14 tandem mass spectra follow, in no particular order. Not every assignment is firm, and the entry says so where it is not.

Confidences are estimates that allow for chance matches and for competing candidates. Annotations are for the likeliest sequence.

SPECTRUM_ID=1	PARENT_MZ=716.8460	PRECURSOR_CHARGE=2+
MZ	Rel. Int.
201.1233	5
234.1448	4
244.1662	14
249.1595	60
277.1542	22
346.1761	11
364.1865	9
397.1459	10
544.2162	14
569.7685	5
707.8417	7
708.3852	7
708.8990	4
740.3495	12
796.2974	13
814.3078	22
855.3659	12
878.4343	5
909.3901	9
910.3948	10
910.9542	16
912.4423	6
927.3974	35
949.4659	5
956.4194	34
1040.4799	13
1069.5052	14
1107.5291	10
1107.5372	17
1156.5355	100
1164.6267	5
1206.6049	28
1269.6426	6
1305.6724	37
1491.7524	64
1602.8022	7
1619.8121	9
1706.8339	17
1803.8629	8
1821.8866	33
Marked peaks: 1156.5355 is y10 | 249.1595 is a2 | 956.4194 is y8 | 277.1542 is b2 | 1069.5052 is y9 | 855.3659 is y7 | 740.3495 is y6 | 346.1761 is b3-H2O | 364.1865 is b3 | 707.8417 is precursor-H2O^2 | 569.7685 is y10-H2O^2 | 201.1233 is internal LS | 234.1448 is y2
Candidate sequences:
* YLSLTDYS[+27.9949]LDSK, probability 0.80
Observed mass: 1431.677 Da

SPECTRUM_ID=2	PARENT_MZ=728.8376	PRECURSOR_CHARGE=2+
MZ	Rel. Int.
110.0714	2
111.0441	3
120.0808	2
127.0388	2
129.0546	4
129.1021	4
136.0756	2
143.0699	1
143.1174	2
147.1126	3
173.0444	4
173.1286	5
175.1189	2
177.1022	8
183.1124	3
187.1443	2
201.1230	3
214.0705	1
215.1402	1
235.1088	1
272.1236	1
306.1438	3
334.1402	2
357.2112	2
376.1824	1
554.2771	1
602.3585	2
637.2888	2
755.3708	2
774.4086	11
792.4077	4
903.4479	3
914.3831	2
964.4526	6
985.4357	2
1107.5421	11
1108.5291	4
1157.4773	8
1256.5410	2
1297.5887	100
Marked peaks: 1157.4773 is y9 | 173.1286 is a2 | 129.1021 is y1-H2O | 201.1230 is b2 | 183.1124 is b2-H2O | 147.1126 is y1 | 1256.5410 is y10 | 136.0756 is Imm-Y | 120.0808 is Imm-F | 914.3831 is y7 | 985.4357 is y8 | 637.2888 is y5 | 376.1824 is y3
Candidate sequences:
* VTVD[+57.0215]ANYNFNDK, probability 0.75
Observed mass: 1455.661 Da

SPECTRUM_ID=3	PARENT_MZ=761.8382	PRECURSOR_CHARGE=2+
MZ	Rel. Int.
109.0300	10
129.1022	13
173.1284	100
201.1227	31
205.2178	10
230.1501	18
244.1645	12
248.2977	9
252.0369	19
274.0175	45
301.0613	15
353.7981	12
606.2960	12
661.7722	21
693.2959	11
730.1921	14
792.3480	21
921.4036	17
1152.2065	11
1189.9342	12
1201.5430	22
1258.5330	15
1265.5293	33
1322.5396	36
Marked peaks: 173.1284 is a2 | 1322.5396 is y13 | 1265.5293 is y12 | 201.1227 is b2 | 661.7722 is y13^2 | 792.3480 is y7 | 230.1501 is a3 | 921.4036 is y8 | 129.1022 is y1-H2O | 606.2960 is y6 | 244.1645 is y2
Candidate sequences:
* TVGDGTAEE[+57.0215]GAM[+15.9949]SPK, probability 0.35
Observed mass: 1521.662 Da

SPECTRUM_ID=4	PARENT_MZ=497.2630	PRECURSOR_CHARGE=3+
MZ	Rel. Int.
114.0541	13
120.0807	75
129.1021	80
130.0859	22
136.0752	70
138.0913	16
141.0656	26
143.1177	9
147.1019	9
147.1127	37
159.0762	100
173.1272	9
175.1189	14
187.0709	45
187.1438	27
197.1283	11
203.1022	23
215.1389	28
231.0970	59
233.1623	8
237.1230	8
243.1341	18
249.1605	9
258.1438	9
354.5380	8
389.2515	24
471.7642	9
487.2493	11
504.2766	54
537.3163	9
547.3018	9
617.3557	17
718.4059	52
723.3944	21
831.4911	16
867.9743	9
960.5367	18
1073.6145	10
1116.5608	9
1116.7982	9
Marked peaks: 159.0762 is a2 | 129.1021 is y1-H2O | 231.0970 is internal TE | 504.2766 is y4 | 718.4059 is y6 | 187.0709 is b2 | 147.1127 is y1 | 215.1389 is internal IT | 187.1438 is internal IT-CO | 389.2515 is y3 | 203.1022 is internal TE-CO | 130.0859 is y1-NH3 | 960.5367 is y8 | 243.1341 is internal EI | 617.3557 is y5 | 831.4911 is y7 | 487.2493 is y4-NH3 | 197.1283 is internal IT-H2O | 1073.6145 is y9 | 537.3163 is y9^2 | 471.7642 is y8-H2O^2
Candidate sequences:
* DATEIEITLN[+0.9840]NKK, probability 0.95
Modified residues: deamidation on N10; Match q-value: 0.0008; Protein match: Do/DeqQ family serine protease (SAMN05444388_102658, A0A1M5JSQ4); Observed mass: 1488.767 Da

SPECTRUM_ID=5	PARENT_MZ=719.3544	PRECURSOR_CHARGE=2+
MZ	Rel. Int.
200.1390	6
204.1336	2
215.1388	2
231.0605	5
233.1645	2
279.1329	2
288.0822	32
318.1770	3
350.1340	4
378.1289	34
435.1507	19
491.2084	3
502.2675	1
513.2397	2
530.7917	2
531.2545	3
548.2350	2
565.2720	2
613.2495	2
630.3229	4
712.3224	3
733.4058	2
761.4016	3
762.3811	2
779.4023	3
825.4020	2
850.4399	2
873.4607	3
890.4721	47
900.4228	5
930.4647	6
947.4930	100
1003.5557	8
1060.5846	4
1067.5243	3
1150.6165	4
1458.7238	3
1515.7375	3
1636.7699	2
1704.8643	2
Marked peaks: nothing assigned
Candidate sequences: not identified
Observed mass: 1436.694 Da

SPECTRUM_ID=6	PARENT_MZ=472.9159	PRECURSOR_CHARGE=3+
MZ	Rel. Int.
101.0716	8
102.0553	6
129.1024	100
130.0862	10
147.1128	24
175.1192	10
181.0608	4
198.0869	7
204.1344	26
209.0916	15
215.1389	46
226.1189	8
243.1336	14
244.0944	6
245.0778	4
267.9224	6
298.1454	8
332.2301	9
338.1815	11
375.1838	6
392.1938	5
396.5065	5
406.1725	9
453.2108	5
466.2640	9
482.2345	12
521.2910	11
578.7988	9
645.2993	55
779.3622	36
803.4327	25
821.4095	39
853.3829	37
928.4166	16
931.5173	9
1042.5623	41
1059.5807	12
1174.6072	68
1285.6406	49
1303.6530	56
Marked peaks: 129.1024 is y1-H2O | 1174.6072 is y9 | 1303.6530 is y10 | 1285.6406 is y10-H2O | 215.1389 is a2 | 1042.5623 is y8-NH3 | 803.4327 is y6 | 147.1128 is y1 | 243.1336 is b2 | 1059.5807 is y8 | 521.2910 is y8-H2O^2 | 130.0862 is y1-NH3 | 332.2301 is y2 | 931.5173 is y7 | 578.7988 is y9-H2O^2 | 466.2640 is y7^2 | 101.0716 is Imm-Q | 102.0553 is Imm-E | 244.0944 is internal DQ | 245.0778 is internal ED
Candidate sequences:
* LEDQKDENIK[+57.0215]K, probability 0.45
* LEDQKD[+57.0215]ENIKK, probability 0.15
* LEDQKDE[+57.0215]NIKK, probability 0.15
The doubt is over which residue is modified.
Observed mass: 1415.726 Da

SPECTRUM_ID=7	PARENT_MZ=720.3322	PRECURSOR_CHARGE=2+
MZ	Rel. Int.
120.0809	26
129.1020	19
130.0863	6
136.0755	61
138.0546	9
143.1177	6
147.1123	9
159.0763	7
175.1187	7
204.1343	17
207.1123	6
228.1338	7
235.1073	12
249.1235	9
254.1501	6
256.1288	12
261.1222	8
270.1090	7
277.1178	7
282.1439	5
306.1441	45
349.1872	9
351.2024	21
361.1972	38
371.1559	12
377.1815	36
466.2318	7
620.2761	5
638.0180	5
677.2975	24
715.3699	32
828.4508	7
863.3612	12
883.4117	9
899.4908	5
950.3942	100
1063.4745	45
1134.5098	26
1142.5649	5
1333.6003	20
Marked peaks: 950.3942 is y8 | 136.0755 is Imm-Y | 306.1441 is b3 | 1063.4745 is y9 | 361.1972 is y2 | 377.1815 is b4 | 1134.5098 is y10 | 677.2975 is y6 | 863.3612 is y7 | 235.1073 is internal AY | 349.1872 is a4 | 175.1187 is y1 | 207.1123 is internal AY-CO | 620.2761 is y5
Candidate sequences:
* AAYAISE[+57.0215]GGSDWR, probability 0.65
* AAYAISEGGSD[+57.0215]WR, probability 0.05
The doubt is over which residue is modified.
Observed mass: 1438.650 Da

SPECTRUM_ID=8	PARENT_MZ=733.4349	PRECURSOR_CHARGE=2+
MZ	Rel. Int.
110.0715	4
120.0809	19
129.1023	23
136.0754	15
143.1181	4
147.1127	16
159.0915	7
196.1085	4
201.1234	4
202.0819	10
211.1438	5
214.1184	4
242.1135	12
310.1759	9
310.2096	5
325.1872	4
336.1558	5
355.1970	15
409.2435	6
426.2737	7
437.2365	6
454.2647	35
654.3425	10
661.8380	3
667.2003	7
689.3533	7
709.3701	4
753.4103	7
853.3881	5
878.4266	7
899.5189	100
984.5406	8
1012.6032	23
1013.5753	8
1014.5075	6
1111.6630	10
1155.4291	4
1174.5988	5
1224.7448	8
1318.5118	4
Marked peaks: 899.5189 is y9 | 454.2647 is b4 | 1012.6032 is y10 | 129.1023 is y1-H2O | 147.1127 is y1 | 355.1970 is b3 | 242.1135 is b2 | 1111.6630 is y11 | 1224.7448 is y12 | 426.2737 is a4 | 211.1438 is internal PI | 310.2096 is internal PIV | 214.1184 is a2 | 201.1234 is internal VT | 325.1872 is internal PAGV
Candidate sequences:
* [+57.0215]-SPIVIPAGVTVEVK, probability 0.35
Observed mass: 1464.855 Da

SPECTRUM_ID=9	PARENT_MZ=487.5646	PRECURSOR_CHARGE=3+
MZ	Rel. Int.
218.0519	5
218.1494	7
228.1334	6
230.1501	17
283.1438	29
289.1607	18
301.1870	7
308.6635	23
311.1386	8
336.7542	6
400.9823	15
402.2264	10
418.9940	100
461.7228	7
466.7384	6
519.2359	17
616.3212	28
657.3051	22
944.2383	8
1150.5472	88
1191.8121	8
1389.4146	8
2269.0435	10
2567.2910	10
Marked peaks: nothing assigned
Candidate sequences: unknown
Observed mass: 1459.672 Da

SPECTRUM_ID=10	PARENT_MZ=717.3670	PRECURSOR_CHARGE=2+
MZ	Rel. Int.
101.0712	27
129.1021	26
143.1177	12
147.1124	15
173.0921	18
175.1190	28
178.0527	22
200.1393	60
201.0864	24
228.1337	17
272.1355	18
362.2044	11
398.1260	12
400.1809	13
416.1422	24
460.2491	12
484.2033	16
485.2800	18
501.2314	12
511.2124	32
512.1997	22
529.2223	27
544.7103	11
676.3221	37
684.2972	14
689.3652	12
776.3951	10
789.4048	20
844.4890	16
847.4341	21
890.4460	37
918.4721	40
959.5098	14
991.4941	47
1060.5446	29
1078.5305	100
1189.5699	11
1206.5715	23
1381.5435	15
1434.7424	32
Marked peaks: 1078.5305 is y9 | 200.1393 is a2 | 991.4941 is y8 | 890.4460 is y7 | 676.3221 is y5 | 175.1190 is y1 | 101.0712 is Imm-Q | 1206.5715 is y10 | 789.4048 is y6 | 228.1337 is b2 | 460.2491 is y3 | 1189.5699 is y10-NH3
Candidate sequences:
* NLQSTTITDE[+57.0215]VR, probability 0.70
Observed mass: 1432.719 Da

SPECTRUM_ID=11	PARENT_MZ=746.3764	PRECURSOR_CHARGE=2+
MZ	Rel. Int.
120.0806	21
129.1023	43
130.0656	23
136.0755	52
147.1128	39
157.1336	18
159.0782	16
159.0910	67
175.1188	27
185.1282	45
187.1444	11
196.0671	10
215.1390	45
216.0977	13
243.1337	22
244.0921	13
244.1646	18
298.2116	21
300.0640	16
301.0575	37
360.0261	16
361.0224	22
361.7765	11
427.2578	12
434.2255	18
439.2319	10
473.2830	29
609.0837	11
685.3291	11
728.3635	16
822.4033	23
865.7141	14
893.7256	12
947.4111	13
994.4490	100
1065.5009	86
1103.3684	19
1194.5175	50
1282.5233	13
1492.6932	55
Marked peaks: 994.4490 is y8 | 1065.5009 is y9 | 136.0755 is Imm-Y | 1194.5175 is y10 | 215.1390 is internal LE-CO | 185.1282 is b2 | 473.2830 is y4 | 175.1188 is y1 | 822.4033 is y6 | 243.1337 is internal LE | 298.2116 is b3 | 157.1336 is a2 | 216.0977 is internal E[+57.0215]G-CO | 244.0921 is internal E[+57.0215]G | 427.2578 is b4
Candidate sequences:
* ALLEAGDYE[+57.0215]GLQR, probability 0.70
Observed mass: 1490.738 Da

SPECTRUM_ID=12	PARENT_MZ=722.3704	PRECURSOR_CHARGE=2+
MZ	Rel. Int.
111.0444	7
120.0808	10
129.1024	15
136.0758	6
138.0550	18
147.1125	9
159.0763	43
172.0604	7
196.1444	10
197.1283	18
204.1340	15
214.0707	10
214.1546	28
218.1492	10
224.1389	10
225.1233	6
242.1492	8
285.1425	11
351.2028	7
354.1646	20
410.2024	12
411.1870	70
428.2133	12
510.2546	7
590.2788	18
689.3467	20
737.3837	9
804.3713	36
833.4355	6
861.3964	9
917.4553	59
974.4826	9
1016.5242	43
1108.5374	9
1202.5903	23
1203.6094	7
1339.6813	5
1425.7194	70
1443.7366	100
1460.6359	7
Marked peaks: 1443.7366 is precursor | 411.1870 is b3-NH3 | 917.4553 is y8 | 1016.5242 is y9 | 804.3713 is y7 | 214.1546 is a2 | 1202.5903 is y10 | 689.3467 is y6 | 590.2788 is y5 | 129.1024 is y1-H2O | 410.2024 is b3-H2O | 428.2133 is b3 | 224.1389 is b2-H2O | 218.1492 is y2 | 147.1125 is y1 | 737.3837 is b6-H2O | 242.1492 is b2 | 510.2546 is b4-NH3 | 225.1233 is b2-NH3
Candidate sequences:
* QLE[+57.0215]VLDVNEEAK, probability 0.90
Modified residues: carbamidomethylation on E3; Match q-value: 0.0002; Protein match: Ppx/GppA phosphatase family protein (SAMN05444388_10119, A0A1M5FMY7); Observed mass: 1442.726 Da

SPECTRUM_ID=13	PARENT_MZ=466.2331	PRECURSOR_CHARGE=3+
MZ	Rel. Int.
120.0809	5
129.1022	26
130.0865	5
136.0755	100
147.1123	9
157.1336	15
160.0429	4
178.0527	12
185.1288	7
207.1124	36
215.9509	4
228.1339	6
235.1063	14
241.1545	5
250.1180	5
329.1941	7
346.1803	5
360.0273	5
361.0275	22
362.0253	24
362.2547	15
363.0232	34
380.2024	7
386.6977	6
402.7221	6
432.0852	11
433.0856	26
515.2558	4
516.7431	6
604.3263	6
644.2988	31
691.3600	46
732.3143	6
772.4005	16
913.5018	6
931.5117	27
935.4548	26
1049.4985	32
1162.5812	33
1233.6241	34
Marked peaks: 136.0755 is Imm-Y | 207.1124 is a2 | 1233.6241 is y10 | 1162.5812 is y9 | 1049.4985 is y8 | 644.2988 is y5 | 935.4548 is y7 | 772.4005 is y6 | 157.1336 is internal AL-CO | 235.1063 is b2 | 329.1941 is y3 | 185.1288 is internal AL | 228.1339 is internal LN | 386.6977 is y6^2 | 516.7431 is y8-NH3^2 | 515.2558 is y4
Candidate sequences:
* YALNYKEE[+57.0215]GPR, probability 0.70
Observed mass: 1395.677 Da

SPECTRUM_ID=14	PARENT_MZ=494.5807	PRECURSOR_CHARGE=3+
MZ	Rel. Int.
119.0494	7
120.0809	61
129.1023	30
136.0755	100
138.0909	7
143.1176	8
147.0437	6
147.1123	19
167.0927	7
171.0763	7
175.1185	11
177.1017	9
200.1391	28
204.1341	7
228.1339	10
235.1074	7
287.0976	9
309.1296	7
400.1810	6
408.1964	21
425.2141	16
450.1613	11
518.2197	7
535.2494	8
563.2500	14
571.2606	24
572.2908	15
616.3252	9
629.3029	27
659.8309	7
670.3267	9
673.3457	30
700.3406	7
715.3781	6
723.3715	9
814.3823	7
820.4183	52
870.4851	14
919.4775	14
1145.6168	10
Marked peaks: 136.0755 is Imm-Y | 120.0809 is Imm-F | 820.4183 is y7 | 129.1023 is y1-H2O | 673.3457 is y6 | 200.1391 is internal NI-CO | 147.1123 is y1 | 919.4775 is y8 | 563.2500 is b5 | 450.1613 is b4 | 228.1339 is internal NI | 287.0976 is internal GN[+0.9840]N | 616.3252 is y5 | 535.2494 is a5 | 659.8309 is y12^2 | 400.1810 is internal GN[+0.9840]NI
Candidate sequences:
* YGN[+0.9840]NIVFGPDKEK, probability 0.55
* YGNN[+0.9840]IVFGPDKEK, probability 0.40
The doubt is over which residue is modified.
Protein match: Subtilase family protein (SAMN05444388_101751, A0A1M5H8U8); Observed mass: 1480.720 Da

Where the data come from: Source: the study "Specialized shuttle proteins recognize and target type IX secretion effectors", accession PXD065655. Sample: Flavobacterium johnsoniae. The study asks which PorP/SprF-like shuttle proteins recognize Type B C-terminal domains (CTDs) of type IX secretion substrates in Flavobacterium johnsoniae. Strains producing sfGFP fused to various CTDs, or periplasmic sfGFP as a control, were cross-linked and anti-GFP pull-downs were analysed by label-free quantitative proteomics, with three biological replicates each injected three times. Enzymatic digestion was performed using trypsin. The data come from Q Exactive Plus. Multiply charged fragments may be listed at their singly charged m/z, since the data were charge-deconvoluted.